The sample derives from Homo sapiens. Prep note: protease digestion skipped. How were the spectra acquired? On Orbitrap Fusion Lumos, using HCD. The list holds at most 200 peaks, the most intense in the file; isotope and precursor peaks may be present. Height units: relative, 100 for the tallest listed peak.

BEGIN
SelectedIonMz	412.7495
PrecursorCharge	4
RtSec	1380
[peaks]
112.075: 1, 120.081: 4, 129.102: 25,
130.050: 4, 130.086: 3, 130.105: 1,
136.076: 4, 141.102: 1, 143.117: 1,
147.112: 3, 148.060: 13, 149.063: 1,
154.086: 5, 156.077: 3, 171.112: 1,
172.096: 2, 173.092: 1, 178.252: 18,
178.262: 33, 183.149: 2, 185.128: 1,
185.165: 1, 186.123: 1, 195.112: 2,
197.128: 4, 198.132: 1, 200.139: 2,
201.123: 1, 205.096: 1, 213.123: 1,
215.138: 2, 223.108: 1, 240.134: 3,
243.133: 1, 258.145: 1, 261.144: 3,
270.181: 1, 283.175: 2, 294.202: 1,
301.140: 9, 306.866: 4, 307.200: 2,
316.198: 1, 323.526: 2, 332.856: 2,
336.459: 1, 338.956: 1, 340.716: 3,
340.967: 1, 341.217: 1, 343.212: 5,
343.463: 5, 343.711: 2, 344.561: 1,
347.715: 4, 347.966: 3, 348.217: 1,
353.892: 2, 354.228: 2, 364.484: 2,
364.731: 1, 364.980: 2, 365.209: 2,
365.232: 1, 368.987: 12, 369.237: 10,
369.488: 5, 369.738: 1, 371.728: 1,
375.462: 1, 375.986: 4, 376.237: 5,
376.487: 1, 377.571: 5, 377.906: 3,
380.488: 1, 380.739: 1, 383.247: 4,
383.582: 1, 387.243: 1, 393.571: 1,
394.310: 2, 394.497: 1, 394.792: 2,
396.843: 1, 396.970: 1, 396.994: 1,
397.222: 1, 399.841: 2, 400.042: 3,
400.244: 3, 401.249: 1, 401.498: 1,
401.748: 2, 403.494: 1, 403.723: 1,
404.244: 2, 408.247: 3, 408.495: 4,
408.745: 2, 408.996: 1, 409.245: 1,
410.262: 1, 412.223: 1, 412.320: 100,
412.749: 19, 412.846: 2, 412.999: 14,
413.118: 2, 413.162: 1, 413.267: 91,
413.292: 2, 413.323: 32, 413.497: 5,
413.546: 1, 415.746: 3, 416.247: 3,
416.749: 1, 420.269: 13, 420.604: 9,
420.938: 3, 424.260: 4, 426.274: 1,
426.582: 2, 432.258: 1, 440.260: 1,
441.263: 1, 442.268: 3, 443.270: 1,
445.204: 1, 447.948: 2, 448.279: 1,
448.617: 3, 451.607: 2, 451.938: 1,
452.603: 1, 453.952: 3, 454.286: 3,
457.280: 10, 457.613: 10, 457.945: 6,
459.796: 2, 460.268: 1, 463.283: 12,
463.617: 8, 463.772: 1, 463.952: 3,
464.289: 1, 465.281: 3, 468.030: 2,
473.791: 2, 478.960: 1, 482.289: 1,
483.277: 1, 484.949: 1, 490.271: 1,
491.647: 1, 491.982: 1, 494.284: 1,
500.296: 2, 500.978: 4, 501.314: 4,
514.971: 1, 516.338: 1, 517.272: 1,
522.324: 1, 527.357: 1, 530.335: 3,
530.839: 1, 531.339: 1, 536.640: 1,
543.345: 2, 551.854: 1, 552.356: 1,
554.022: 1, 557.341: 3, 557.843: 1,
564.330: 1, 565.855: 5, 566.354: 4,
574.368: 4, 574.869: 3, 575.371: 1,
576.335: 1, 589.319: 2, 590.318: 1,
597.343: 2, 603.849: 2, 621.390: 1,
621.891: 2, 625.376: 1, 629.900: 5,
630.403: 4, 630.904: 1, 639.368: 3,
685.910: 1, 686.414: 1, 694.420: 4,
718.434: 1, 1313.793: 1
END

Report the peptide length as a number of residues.
14 residues.

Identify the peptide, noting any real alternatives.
{"LRARRGHVLAKELE": "high, 98%"}

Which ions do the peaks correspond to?
148.06  y1
261.14  y2
589.32  y5
576.34  y10(2+)
460.27  y12(3+)
424.26  b7(2+)
283.18  b7(3+)
473.79  b8(2+)
316.20  b8(3+)
530.34  b9(2+)
353.89  b9(3+)
565.86  b10(2+)
377.57  b10(3+)
629.90  b11(2+)
420.27  b11(3+)
694.42  b12(2+)
463.28  b12(3+)
500.98  b13(3+)
130.05  y1-H2O
243.13  y2-H2O
415.75  b7-NH3(2+)
465.28  b8-NH3(2+)
557.34  b10-NH3(2+)
621.39  b11-NH3(2+)
685.91  b12-NH3(2+)
408.25  precursor-H2O(4+)
408.50  precursor-NH3(4+)
412.75  precursor(4+)
442.27  int LAKE
149.06  y1 isotope
354.23  b9(3+) isotope
377.91  b10(3+) isotope
408.75  precursor-NH3(4+) isotope
409.00  precursor-NH3(4+) 2nd isotope
409.25  precursor-NH3(4+) 3rd isotope
413.00  precursor(4+) isotope
416.25  b7-NH3(2+) isotope
416.75  b7-NH3(2+) 2nd isotope
420.60  b11(3+) isotope
420.94  b11(3+) 2nd isotope
443.27  int LAKE isotope
463.62  b12(3+) isotope
463.95  b12(3+) 2nd isotope
464.29  b12(3+) 3rd isotope
501.31  b13(3+) isotope
530.84  b9(2+) isotope
531.34  b9(2+) 2nd isotope
557.84  b10-NH3(2+) isotope
566.35  b10(2+) isotope
590.32  y5 isotope
630.40  b11(2+) isotope
630.90  b11(2+) 2nd isotope
686.41  b12-NH3(2+) isotope